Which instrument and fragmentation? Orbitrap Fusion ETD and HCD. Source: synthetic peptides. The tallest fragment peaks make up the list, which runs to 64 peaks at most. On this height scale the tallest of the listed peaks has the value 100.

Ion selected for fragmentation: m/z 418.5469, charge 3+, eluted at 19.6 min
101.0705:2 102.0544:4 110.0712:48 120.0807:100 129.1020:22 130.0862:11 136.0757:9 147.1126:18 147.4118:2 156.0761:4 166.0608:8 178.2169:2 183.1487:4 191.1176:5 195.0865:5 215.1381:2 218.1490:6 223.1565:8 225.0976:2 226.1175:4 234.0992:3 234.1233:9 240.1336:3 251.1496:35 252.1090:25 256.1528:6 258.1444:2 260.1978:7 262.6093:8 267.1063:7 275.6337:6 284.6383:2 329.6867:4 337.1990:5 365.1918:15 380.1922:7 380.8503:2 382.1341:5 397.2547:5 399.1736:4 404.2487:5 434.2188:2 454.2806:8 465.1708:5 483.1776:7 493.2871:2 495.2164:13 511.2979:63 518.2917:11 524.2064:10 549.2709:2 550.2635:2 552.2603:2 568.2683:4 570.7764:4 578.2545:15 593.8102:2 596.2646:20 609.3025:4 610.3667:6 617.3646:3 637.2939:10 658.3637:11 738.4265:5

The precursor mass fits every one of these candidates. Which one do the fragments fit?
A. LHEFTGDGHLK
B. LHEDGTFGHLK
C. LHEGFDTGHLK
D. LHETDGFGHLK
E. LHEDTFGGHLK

LHEDTFGGHLK, option E. The matched b and y ions number 7 for A, 9 for B, 7 for C, 10 for D and 13 for E.

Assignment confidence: 99%
Labelled peaks: 147.1126 = y1, 260.1978 = y2, 397.2547 = y3, 454.2806 = y4, 511.2979 = y5, 256.1528 = y5^2+, 658.3637 = y6, 329.6867 = y6^2+, 570.7764 = y10^2+, 380.8503 = y10^3+, 251.1496 = b2, 380.1922 = b3, 495.2164 = b4, 596.2646 = b5, 129.1020 = y1-18, 130.0862 = y1-17, 578.2545 = b5-18, 223.1565 = a2, 568.2683 = a5, 195.0865 = internal-GH, 252.1090 = internal-GGH, 267.1063 = internal-HE, 365.1918 = internal-GGHL, 382.1341 = internal-HED, 399.1736 = internal-FGGH, 483.1776 = internal-HEDT, 102.0544 = imm. E, 110.0712 = imm. H, 120.0807 = imm. F